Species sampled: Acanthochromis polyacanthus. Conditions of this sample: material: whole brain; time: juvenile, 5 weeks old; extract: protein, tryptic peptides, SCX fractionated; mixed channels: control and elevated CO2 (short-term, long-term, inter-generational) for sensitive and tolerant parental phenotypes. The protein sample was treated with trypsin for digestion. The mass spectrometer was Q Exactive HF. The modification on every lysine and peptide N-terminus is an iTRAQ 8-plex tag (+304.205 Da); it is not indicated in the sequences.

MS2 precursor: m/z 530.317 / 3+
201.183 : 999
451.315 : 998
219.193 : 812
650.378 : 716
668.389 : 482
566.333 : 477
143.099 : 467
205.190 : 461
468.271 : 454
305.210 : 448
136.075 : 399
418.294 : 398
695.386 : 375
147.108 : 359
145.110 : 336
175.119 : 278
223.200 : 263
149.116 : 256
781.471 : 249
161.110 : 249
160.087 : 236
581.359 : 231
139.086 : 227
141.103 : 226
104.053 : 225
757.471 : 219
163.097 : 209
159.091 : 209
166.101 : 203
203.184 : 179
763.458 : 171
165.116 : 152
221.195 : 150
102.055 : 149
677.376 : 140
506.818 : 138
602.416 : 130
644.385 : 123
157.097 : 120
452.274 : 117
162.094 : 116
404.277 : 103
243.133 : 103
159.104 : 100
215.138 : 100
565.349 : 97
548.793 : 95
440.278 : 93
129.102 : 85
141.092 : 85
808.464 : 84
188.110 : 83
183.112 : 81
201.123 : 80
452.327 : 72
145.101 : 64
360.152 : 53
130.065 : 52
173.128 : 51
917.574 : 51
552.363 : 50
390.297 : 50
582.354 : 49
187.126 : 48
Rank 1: YLSLIEDK
Confidence: confident
Mods: only the fixed ones | Chemical formula: C59[13C]14H121N15[15N]2O21 | Calculated monoisotopic mass: 1587.9333 Da | Bond coverage: 7 of 7 | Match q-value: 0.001 | Protein: Ryanodine receptor 2 (A0A3Q1EA25) | Residues: 298-305 | Organism: Acanthochromis polyacanthus | Residues the ladder does not order: none
Assignments:
y1: 451.315
b3-H2O: 650.378
b3: 668.389
y2: 566.333
b1: 468.271
tag ion: 305.210
imm. Y: 136.075
y3: 695.386
b4: 781.471
b2: 581.359
b4-H2O: 763.458
imm. E: 102.055
y3-H2O: 677.376
y5-H2O²⁺: 452.274
a1: 440.278
y4: 808.464